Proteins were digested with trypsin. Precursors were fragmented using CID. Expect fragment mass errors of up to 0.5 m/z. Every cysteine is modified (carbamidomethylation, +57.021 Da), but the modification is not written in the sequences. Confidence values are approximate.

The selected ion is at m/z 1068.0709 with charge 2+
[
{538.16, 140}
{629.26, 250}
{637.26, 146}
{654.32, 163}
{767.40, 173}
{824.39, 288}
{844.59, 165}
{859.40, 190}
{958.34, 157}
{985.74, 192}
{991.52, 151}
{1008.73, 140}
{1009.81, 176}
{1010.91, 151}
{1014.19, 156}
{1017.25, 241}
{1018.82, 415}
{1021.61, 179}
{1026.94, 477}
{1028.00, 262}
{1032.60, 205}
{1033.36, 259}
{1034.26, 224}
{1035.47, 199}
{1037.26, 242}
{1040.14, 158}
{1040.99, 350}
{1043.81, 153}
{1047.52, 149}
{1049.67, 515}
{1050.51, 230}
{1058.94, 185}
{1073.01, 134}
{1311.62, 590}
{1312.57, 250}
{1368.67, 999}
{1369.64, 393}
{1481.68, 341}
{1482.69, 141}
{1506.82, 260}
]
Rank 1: QEILAVLGPNAAVTEPDLER 0.90
PTMs: none | Molecular formula: C93H155N25O32 | Precursor error: +0.1 ppm | Order not shown by the fragments: Q1-V6, P9-A12, T14-E15, P16-R20
Identified fragments: {"b5-17": 538.16, "y5": 629.26, "b6-17": 637.26, "b6": 654.32, "b7": 767.40, "b8": 824.39, "y7": 859.40, "y8": 958.34, "p-18^2+": 1058.94, "y12": 1311.62, "y12 13C": 1312.57, "y13": 1368.67, "y13 13C": 1369.64, "y14": 1481.68, "y14 13C": 1482.69, "b15": 1506.82}